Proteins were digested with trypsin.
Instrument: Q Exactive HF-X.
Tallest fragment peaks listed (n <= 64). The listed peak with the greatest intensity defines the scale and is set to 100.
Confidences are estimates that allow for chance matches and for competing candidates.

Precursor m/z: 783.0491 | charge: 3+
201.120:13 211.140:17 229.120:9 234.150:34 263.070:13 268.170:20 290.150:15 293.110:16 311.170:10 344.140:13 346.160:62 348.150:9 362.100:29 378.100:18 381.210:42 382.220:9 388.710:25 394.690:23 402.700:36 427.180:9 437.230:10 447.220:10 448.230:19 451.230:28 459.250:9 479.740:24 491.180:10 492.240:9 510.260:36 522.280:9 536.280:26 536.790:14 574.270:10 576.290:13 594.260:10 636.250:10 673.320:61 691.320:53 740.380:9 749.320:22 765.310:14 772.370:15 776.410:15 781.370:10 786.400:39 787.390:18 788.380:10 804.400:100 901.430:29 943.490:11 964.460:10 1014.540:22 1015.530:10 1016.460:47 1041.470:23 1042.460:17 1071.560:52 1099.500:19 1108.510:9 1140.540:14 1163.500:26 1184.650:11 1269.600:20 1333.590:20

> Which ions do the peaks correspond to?
- y3, 381.210
- y4, 510.260
- y5, 673.320
- y6, 786.400
- y7, 901.430
- y8, 1016.460
- y9, 1163.500
- y11, 1333.590
- y13++, 772.370
- b4, 311.170
- b5, 448.230
- b6, 576.290
- b7, 691.320
- b7++, 346.160
- b8, 804.400
- b8++, 402.700
- b9++, 451.230
- b10, 1014.540
- b11, 1071.560
- b11++, 536.280
- b12, 1184.650
- b15++, 781.370
- y4-H2O, 492.240
- y9-CH4SO, 1099.500
- y11-CH4SO, 1269.600
- a8, 776.410
- int DL, 229.120
- int M(+15.99)D, 263.070
- int LM(+15.99)DD, 491.180

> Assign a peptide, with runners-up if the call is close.
1. PGGVHQDLPLGLM(+15.99)DDIYEFSK - very high, 99%